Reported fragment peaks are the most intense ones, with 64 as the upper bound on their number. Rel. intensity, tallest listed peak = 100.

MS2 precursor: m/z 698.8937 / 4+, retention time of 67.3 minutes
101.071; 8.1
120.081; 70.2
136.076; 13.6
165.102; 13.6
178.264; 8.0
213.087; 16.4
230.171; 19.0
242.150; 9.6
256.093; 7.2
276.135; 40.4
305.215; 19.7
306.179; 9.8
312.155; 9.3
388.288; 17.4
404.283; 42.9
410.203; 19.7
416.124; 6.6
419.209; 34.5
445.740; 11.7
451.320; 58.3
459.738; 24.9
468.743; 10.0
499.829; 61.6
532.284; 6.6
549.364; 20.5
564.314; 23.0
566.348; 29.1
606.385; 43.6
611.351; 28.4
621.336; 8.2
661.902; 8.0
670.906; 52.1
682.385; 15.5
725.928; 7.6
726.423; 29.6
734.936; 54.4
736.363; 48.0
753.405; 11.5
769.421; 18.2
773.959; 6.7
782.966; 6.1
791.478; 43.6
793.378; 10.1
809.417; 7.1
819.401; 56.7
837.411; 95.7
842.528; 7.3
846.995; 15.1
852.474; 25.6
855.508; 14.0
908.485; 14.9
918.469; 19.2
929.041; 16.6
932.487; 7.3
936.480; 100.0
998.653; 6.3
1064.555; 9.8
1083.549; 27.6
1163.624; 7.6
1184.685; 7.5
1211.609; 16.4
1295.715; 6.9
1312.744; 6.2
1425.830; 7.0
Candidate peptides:
1. [TMTpro]-VC[Carbamidomethyl]GDTVFQLQENVK[TMTpro]DK[TMTpro] (99%)
Mods: a TMTpro tag on the N-terminus, carbamidomethylation on C2, a TMTpro tag on K14 and a TMTpro tag on K16 | Molecular formula: C104[13C]21H205N25[15N]6O37S | Monoisotopic mass: 2791.5360 Da | Mass error: +3.5 ppm | Intensity explained: 73% | Bonds covered: 15 of 15 | Protein match: Integrin alpha-7 (Itga7, Q61738) | Location: 614-629 | Measured neutral mass: 2791.546 Da
Peak annotations:
- y1, 451.320
- y2, 566.348
- y3, 998.653
- y3(2+), 499.829
- y4(2+), 549.364
- y5(2+), 606.385
- y6(2+), 670.906
- y7(2+), 734.936
- y8(2+), 791.478
- y9(2+), 855.508
- y10(2+), 929.041
- b1, 404.283
- b2, 564.314
- b3, 621.336
- b4, 736.363
- b5, 837.411
- b6, 936.480
- b7, 1083.549
- b8, 1211.609
- y6-H2O(2+), 661.902
- y7-H2O(2+), 725.928
- y7-NH3(2+), 726.423
- y8-NH3(2+), 782.966
- y9-NH3(2+), 846.995
- b5-H2O, 819.401
- b6-H2O, 918.469
- a5, 809.417
- a6, 908.485
- int. QL, 242.150
- int. FQ, 276.135
- Q immonium, 101.071
- F immonium, 120.081
- whole tag, 305.215

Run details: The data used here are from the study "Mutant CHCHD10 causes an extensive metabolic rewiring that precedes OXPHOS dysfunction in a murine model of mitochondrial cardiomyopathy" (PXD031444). The specimen is from Mus musculus. The proteins were cleaved with trypsin. How were the spectra acquired? On Orbitrap Fusion Lumos, using HCD.